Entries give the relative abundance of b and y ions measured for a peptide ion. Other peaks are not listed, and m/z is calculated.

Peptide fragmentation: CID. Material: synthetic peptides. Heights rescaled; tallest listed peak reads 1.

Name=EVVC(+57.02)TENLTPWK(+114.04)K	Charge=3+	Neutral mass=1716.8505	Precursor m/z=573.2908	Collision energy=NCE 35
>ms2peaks
229.118;0.020 b2|328.187;0.010 b3|336.695;0.210 y4^2|387.219;0.120 y5^2|389.251;0.010 y2|443.761;0.020 y6^2|500.782;0.040 y7^2|565.304;0.050 y8^2|615.828;0.320 y9^2|672.383;0.290 y4|
695.843;1.000 y10^2|745.377;0.200 y11^2|773.430;0.040 y5|832.351;0.010 b7|886.515;0.010 y6|945.435;0.020 b8
//

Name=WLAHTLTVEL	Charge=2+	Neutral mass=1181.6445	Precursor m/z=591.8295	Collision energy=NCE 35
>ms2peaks
261.145;0.100 y2|300.171;0.040 b2|360.213;0.040 y3|361.703;0.010 b6^2|371.208;0.020 b3|412.227;0.010 b7^2|442.248;0.020 y8^2|461.261;0.160 y4|498.790;0.020 y9^2|508.267;0.080 b4|
526.282;1.000 b9^2|574.345;0.320 y5|609.314;0.020 b5|675.392;0.030 y6|722.398;0.140 b6|812.451;0.030 y7|823.446;0.140 b7|883.488;0.110 y8|922.515;0.630 b8|1051.557;0.210 b9
//

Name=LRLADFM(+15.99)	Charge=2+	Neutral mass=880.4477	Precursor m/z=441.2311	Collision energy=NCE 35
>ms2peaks
166.053;0.490 y1|270.192;0.370 b2|313.122;0.880 y2|358.708;0.030 b6^2|383.277;0.090 b3|384.689;0.070 y6^2|428.149;0.330 y3|454.314;0.520 b4|499.186;0.040 y4|569.341;1.000 b5|
612.270;0.450 y5|716.409;0.960 b6|768.371;0.030 y6
//

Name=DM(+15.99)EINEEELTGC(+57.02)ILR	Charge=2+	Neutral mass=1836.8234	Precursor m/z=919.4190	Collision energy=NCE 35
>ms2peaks
263.070;0.010 b2|288.203;0.070 y2|392.112;0.140 b3|401.287;0.150 y3|505.196;0.210 b4|545.782;0.010 y9^2|561.318;0.230 y4|618.339;1.000 y5|619.239;0.170 b5|719.387;0.910 y6|
748.282;0.180 b6|788.388;0.060 y13^2|832.471;0.520 y7|861.906;0.060 y14^2|877.324;0.200 b7|961.514;0.430 y8|1006.367;0.180 b8|1090.556;0.470 y9|1119.451;0.390 b9|1219.599;0.290 y10|
1220.499;0.480 b10|1277.520;0.090 b11|1333.642;0.910 y11|1437.551;0.090 b12|1446.726;0.170 y12|1550.635;0.140 b13|1575.768;0.110 y13|1663.719;0.190 b14
//

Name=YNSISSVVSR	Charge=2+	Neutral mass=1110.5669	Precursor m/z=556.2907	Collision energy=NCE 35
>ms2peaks
175.119;0.030 y1|262.151;0.130 y2|278.114;0.420 b2|361.219;0.170 y3|365.146;0.110 b3|417.738;0.020 y8^2|460.288;0.340 y4|474.759;0.030 y9^2|478.230;0.100 b4|547.320;0.510 y5|
565.262;0.030 b5|634.352;1.000 y6|652.294;0.020 b6|747.436;0.260 y7|751.362;0.040 b7|834.468;0.740 y8|850.430;0.140 b8|937.463;0.020 b9|948.511;0.030 y9
//

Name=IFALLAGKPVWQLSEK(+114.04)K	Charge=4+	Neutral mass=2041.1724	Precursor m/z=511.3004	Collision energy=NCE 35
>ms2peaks
261.160;0.210 b2|303.166;0.050 y4^2|332.197;0.110 b3|359.708;0.030 y5^2|389.251;0.030 y2|410.228;0.040 y9^3|423.738;0.030 y6^2|445.281;0.120 b4|452.926;0.030 y10^3|456.289;0.020 b9^2|
471.933;0.050 y11^3|495.612;0.130 y12^3|516.777;0.040 y7^2|518.293;0.070 y3|533.307;0.350 y13^3|558.365;0.150 b5|566.311;0.020 y8^2|571.002;0.140 y14^3|594.681;1.000 y15^3|598.863;0.060 b11^2|
605.325;0.480 y4|614.838;0.130 y9^2|629.402;0.120 b6|632.696;0.020 b16^3|643.703;0.950 y16^3|662.892;0.250 b12^2|678.885;0.040 y10^2|686.424;0.030 b7|707.396;0.150 y11^2|718.409;0.260 y5|
719.434;0.110 b13^2|742.915;0.470 y12^2|762.951;0.010 b14^2|799.457;0.150 y13^2|814.519;0.030 b8|846.468;0.010 y6|1010.640;0.030 b10
//

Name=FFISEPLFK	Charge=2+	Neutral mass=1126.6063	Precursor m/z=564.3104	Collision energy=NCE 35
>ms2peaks
294.181;0.040 y2|295.144;0.620 b2|408.228;0.160 b3|417.242;0.040 y7^2|490.776;0.060 y8^2|495.260;0.040 b4|504.318;0.120 y4|624.303;0.050 b5|633.361;0.090 y5|720.393;0.660 y6|
721.356;0.140 b6|833.477;1.000 y7|834.440;0.370 b7|980.545;0.030 y8|981.508;0.030 b8
//